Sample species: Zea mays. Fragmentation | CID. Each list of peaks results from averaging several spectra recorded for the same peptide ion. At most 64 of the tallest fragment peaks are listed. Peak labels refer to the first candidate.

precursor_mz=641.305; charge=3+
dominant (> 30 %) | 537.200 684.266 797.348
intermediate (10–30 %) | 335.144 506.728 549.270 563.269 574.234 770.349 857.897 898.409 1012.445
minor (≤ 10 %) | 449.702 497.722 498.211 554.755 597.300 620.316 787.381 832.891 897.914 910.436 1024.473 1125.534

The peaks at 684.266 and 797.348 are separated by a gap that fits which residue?
The observed gap, 113.082, agrees with the residue mass of leucine or isoleucine (L/I), 113.084.

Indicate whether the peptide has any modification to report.
Yes, the peptide has carbamidomethylation on C4 and carbamidomethylation on C15.

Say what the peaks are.
- y2 +C(cam)R, 335.14
- y4 +SD, 537.20
- y5 +F, 684.27
- y6 +L, 797.35
- y7 +L, 910.44
- y8 +N, 1024.47
- y13++, 832.89
- b5, 574.23
- b7 +PV, 770.35
- b8 +Q, 898.41
- b8++, 449.70
- b9 +N, 1012.45
- b9++, 506.73
- b10 +L, 1125.53
- b10++, 563.27
- b9-H2O++, 497.72
- b9-NH3++, 498.21
- b10-NH3++, 554.76

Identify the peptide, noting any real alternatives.
GAEC(cam)RPVQNLLFSDC(cam)R
Match confidence: confident, 99%

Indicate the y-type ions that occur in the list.
y2, y4, y5, y6, y7, y8 and y13.